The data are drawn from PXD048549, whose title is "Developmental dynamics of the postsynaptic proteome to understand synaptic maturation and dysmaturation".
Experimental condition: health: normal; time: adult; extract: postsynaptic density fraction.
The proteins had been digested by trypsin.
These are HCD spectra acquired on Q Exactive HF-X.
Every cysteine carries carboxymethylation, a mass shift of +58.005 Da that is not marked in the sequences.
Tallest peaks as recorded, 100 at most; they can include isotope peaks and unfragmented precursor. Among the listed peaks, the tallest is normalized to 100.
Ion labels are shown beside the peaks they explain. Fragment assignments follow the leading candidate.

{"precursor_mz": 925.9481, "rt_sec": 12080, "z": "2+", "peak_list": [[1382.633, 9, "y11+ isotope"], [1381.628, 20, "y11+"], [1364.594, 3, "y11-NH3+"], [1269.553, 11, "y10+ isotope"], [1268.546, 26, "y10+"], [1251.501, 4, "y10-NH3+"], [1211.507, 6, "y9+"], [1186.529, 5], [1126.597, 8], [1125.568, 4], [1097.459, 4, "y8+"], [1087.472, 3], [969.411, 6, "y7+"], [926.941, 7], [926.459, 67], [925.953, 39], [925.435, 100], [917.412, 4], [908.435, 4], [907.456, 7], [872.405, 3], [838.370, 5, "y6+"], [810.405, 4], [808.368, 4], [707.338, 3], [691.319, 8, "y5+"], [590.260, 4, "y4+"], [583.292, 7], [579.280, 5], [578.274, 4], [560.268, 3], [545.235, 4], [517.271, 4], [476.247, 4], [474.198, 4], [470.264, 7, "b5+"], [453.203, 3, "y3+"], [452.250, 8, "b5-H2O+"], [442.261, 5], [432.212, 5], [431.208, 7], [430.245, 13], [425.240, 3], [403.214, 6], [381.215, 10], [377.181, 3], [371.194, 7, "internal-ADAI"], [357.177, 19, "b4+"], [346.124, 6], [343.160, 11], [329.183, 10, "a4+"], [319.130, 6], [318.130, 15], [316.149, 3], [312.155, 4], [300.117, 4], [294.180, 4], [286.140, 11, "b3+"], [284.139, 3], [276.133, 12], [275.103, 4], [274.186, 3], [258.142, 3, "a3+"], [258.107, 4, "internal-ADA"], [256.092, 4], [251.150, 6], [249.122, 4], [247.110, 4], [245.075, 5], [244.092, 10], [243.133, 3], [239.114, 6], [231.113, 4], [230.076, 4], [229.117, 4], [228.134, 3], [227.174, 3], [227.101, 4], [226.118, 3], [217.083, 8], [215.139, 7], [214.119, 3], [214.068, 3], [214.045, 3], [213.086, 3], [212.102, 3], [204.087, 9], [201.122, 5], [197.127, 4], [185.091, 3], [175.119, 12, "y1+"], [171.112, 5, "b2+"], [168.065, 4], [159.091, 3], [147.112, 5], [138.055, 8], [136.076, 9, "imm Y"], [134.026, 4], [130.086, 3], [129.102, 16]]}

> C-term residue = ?
R, that is, arginine.

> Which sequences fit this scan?
VADAILGNQMFTHYDR, 99%

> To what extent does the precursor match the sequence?
The computed m/z is 925.9463; the error is therefore +1.9 ppm.

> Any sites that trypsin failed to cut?
None present.